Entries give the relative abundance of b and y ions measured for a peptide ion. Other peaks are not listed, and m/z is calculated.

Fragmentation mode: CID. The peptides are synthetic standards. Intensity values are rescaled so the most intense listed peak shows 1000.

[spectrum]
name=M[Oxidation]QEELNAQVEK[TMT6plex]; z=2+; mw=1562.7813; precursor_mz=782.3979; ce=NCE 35
Mass Int. assignment
276.101 100 b2
376.276 488 y1
405.144 150 b3
505.318 1000 y2
534.186 300 b4
580.330 12 y8++
604.387 737 y3
644.851 38 y9++
647.271 300 b5
732.445 763 y4
761.313 325 b6
803.482 525 y5
832.351 288 b7
917.525 712 y6
960.409 150 b8
1030.609 312 y7
1059.478 225 b9
1159.652 225 y8
1188.520 188 b10
1288.695 137 y9

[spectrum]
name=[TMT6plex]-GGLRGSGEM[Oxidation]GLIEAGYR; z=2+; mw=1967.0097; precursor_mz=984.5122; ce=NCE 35
Mass Int. assignment
395.204 10 y3
457.297 20 b3
466.241 370 y4
595.283 20 y5
613.398 70 b4
687.374 20 b12++
708.367 30 y6
751.895 20 b13++
756.367 30 y14++
757.452 50 b6
787.414 20 b14++
812.909 20 y15++
814.473 30 b7
815.925 30 b15++
821.452 20 y7
841.420 20 y16++
878.473 80 y8
897.456 50 b16++
943.516 1000 b8
1025.508 90 y9
1090.551 30 b9
1147.573 20 b10
1211.573 30 y11
1260.657 10 b11
1298.604 10 y12
1355.626 50 y13
1373.741 20 b12
1502.783 260 b13
1573.821 20 b14
1793.905 50 b16

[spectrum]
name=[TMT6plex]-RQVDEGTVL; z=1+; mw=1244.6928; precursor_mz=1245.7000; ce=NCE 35
Mass Int. assignment
386.271 50 b1
514.330 20 b2
613.398 60 b3
728.425 1000 b4
857.468 200 b5
914.489 10 b6
1015.537 30 b7
1114.605 110 b8

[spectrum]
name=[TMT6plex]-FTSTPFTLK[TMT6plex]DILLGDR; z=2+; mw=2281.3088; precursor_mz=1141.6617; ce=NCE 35
Mass Int. assignment
347.167 30 y3
377.239 120 b1
460.251 60 y4
478.286 120 b2
565.318 90 b3
573.336 90 y5
579.856 20 y8++
636.398 30 y9++
666.366 240 b4
686.420 810 y6
741.442 40 b9++
760.456 30 y11++
763.419 10 b5
798.956 120 b10++
801.446 100 y7
808.982 120 y12++
855.498 140 b11++
859.506 100 y13++
903.022 100 y14++
910.487 90 b6
912.040 120 b12++
953.546 220 y15++
968.582 90 b13++
997.092 80 b14++
1011.535 110 b7
1054.606 570 b15++
1124.619 190 b8
1158.704 100 y8
1271.788 90 y9
1372.836 160 y10
1481.877 120 b9
1519.905 60 y11
1596.904 1000 b10
1616.957 720 y12
1709.988 80 b11
1718.005 130 y13
1805.037 140 y14
1823.072 80 b12
1906.085 230 y15
1936.156 120 b13
1993.177 20 b14

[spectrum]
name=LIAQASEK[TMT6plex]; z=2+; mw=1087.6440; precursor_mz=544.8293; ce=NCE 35
Mass Int. assignment
227.175 171 b2
298.213 114 b3
376.276 914 y1
396.227 229 y5++
426.271 257 b4
431.745 829 y6++
488.287 200 y7++
497.308 486 b5
505.318 600 y2
584.340 171 b6
592.350 1000 y3
663.387 829 y4
713.383 343 b7
791.446 229 y5
862.483 371 y6

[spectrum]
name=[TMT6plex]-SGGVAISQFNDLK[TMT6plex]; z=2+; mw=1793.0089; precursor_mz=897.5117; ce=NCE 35
Mass Int. assignment
489.360 1000 y2
540.798 667 y7++
601.351 667 b5
710.904 333 y11++
714.435 667 b6
739.414 667 y12++
1080.589 667 y7
1305.664 667 b11

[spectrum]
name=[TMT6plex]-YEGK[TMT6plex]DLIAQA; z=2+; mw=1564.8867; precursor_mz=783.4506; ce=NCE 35
Mass Int. assignment
393.234 50 b1
494.305 20 y7++
515.319 10 y5
522.276 110 b2
526.295 630 b5++
579.298 10 b3
582.837 280 b6++
630.346 10 y6
639.379 450 b7++
674.897 750 b8++
738.927 1000 b9++
936.555 10 b4
1044.625 100 y8
1051.582 70 b5
1164.667 30 b6
1173.668 40 y9
1277.751 40 b7
1348.788 40 b8

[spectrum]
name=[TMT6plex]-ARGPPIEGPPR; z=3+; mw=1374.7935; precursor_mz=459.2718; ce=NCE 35
Mass Int. assignment
175.119 80 y1
185.116 10 y3++
213.627 10 y4++
229.158 140 b2++
257.669 70 b3++
272.172 30 y2
301.207 50 b1
306.195 70 b4++
354.721 160 b5++
369.224 90 y3
383.216 20 y7++
411.263 170 b6++
426.246 790 y4
431.743 150 y8++
475.785 500 b7++
504.295 1000 b8++
514.330 40 b3
538.304 60 y10++
552.822 330 b9++
555.289 430 y5
601.348 200 b10++
611.383 500 b4
668.373 90 y6
765.425 150 y7
821.519 10 b6
862.478 80 y8
919.500 50 y9
1007.584 20 b8

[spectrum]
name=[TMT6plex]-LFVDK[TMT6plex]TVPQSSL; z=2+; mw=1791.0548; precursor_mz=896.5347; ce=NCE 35
Mass Int. assignment
343.254 80 b1
490.323 90 b2
531.277 550 y5
581.865 290 b6++
589.391 70 b3
630.346 70 y6
631.400 710 b7++
679.926 50 b8++
704.418 590 b4
743.955 410 b9++
787.471 240 b10++
830.987 210 b11++
1061.676 70 b5
1088.651 450 y8
1162.724 200 b6
1203.678 90 y9
1261.792 1000 b7
1302.747 50 y10
1449.815 90 y11

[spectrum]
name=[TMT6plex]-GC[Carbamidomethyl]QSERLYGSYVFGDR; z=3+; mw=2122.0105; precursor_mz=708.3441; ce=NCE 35
Mass Int. assignment
247.622 20 y4++
287.192 20 b1
290.146 10 y2
347.167 20 y3
378.687 10 y6++
447.222 50 b2
474.232 130 b6++
494.236 60 y4
530.774 110 b7++
532.246 20 y9++
575.281 70 b3
588.788 30 y10++
593.304 80 y5
612.306 60 b8++
640.816 50 b9++
662.313 80 b4
666.838 250 y11++
684.332 150 b10++
731.360 40 y12++
756.367 80 y6
765.864 310 b11++
774.876 40 y13++
791.356 100 b5
815.398 290 b12++
838.905 10 y14++
843.400 60 y7
888.932 190 b13++
900.421 140 y8
917.443 80 b14++
918.920 40 y15++
947.457 100 b6
974.957 1000 b15++
1060.541 20 b7
1063.484 110 y9
1176.568 70 y10

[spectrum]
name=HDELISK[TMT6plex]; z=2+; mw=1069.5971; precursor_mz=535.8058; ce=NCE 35
Mass Int. assignment
248.114 20 b4++
253.093 360 b2
345.242 20 y4++
376.276 290 y1
382.136 190 b3
463.308 1000 y2
467.276 90 y6++
495.220 470 b4
576.392 660 y3
608.304 450 b5
689.476 380 y4
695.336 70 b6
818.518 480 y5
933.545 230 y6

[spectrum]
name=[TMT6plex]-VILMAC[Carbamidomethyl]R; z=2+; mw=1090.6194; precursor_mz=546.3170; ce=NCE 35
Mass Int. assignment
175.119 190 y1
329.239 480 b1
335.150 50 y2
406.187 100 y3
442.323 420 b2
537.227 520 y4
555.407 430 b3
650.311 420 y5
686.447 580 b4
757.484 650 b5
763.395 1000 y6
917.515 350 b6

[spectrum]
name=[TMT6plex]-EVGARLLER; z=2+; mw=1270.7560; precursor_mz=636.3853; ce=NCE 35
Mass Int. assignment
304.162 55 y2
359.213 247 b1
371.724 27 b5++
417.246 27 y3
428.266 41 b6++
457.283 562 y8++
458.281 96 b2
484.808 96 b7++
515.303 27 b3
530.330 82 y4
549.329 493 b8++
586.340 82 b4
686.431 14 y5
742.441 82 b5
757.468 41 y6
814.489 55 y7
855.525 14 b6
913.558 205 y8
968.609 55 b7
1097.652 1000 b8